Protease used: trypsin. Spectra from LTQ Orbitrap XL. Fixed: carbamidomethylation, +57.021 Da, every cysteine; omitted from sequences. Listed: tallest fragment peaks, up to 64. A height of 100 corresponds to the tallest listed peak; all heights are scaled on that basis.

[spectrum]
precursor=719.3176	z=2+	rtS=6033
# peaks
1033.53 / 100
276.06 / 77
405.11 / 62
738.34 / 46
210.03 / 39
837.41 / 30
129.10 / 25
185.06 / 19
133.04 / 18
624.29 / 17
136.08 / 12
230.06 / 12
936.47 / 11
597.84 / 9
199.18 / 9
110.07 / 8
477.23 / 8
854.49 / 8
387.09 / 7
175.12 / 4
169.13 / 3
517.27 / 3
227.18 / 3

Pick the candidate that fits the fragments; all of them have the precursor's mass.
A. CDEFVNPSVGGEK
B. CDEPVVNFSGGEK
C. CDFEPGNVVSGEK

B.

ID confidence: firm, 99%
Peaks accounted for:
477.23  y5
624.29  y6
738.34  y7
837.41  y8
936.47  y9
1033.53  y10
517.27  y10 2+
276.06  b2
405.11  b3
129.10  y1-H2O
387.09  b3-H2O
133.04  a1